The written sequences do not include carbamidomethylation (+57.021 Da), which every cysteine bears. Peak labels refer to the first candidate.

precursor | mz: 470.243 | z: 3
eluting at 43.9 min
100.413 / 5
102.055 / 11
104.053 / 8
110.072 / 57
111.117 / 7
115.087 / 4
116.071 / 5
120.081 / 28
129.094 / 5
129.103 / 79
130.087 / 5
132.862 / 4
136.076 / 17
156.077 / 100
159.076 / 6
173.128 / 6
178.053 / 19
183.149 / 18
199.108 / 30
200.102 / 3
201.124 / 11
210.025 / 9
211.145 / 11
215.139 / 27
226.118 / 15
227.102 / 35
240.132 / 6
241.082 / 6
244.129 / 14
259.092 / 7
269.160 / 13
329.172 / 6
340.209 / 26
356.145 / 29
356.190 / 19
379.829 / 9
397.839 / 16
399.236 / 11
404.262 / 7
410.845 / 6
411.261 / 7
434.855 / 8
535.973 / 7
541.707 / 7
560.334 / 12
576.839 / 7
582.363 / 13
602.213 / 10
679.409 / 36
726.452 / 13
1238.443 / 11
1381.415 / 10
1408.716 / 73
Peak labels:
* 156.08 = y1 +H
* 269.16 = y2 +L
* 356.19 = y3 +S
* 582.36 = y5 +LI
* 679.41 = y6 +P
* 340.21 = y6^2
* 404.26 = y7^2 +K
* 227.10 = b2 +PE
* 356.15 = b3 +E
* 602.21 = b5 +MD
* 199.11 = a2
* 1408.72 = p
* 173.13 = int(IS-CO)
* 183.15 = int(PL-CO)
* 201.12 = int(IS)
* 211.15 = int(PL)
* 241.08 = int(EE-H2O)
* 244.13 = int(DK)
* 259.09 = int(EE)
* 411.26 = int(PLIS)
* 102.06 = imm E
* 104.05 = imm M
* 110.07 = imm H
Best candidate: PEEMDKPLISLH
Est. probability: 0.99
Modified residues: none
Formula: C62H101N15O20S
Calculated mass: 1407.7068 Da
Share of listed intensity explained: 60%
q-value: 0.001
From protein: Metalloreductase STEAP3 (STEAP3, Q658P3)
Species: Homo sapiens

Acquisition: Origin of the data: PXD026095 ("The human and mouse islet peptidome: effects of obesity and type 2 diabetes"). The study covers Homo sapiens and Mus musculus. No protease digestion was performed before the peptides were measured. The experiment used Q Exactive as its mass spectrometer.